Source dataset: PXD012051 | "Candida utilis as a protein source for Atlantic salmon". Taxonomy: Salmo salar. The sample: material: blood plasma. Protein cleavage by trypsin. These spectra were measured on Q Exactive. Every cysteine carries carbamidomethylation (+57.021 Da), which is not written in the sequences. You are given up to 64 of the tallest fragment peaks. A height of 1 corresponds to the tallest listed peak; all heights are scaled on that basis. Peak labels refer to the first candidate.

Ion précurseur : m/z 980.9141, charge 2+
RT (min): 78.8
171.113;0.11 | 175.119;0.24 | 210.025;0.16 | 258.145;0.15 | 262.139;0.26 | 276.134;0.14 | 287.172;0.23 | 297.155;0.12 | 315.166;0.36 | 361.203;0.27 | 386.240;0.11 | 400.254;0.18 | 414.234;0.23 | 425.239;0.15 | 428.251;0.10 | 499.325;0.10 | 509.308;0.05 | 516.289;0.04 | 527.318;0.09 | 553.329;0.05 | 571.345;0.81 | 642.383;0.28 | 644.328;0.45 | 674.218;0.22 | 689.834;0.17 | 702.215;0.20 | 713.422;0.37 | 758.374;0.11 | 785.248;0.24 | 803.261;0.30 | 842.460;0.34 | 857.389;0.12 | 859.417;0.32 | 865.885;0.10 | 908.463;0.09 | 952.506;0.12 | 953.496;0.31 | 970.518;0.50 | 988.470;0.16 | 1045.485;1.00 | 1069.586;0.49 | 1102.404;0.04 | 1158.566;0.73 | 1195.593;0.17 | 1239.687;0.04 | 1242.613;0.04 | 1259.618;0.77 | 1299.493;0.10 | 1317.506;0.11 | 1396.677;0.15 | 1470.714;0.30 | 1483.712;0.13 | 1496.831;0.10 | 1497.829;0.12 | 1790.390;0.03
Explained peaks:
171.113,internal LG
175.119,y1
361.203,y2
644.328,y4
674.218,a6
689.834,y11-H2O++
702.215,b6
758.374,y5
785.248,b7-H2O
803.261,b7
857.389,y14-NH3++
859.417,y6
865.885,y14++
988.470,y7
1045.485,y8
1102.404,b10
1158.566,y9
1242.613,y10-NH3
1259.618,y10
1299.493,b12-H2O
1317.506,b12
1396.677,y11
1483.712,y12
Candidate: DDSCSHTLGETNPWWR
Reliability: 99%
Lower-ranked matches: n/a
Molecular formula: C83H117N25O29S; Calculated mass: 1959.8170 Da; Backbone bonds with an ion: 12 of 15; Measured neutral mass: 1959.814 Da; Residues the ladder does not order: S3-C4, P13-W14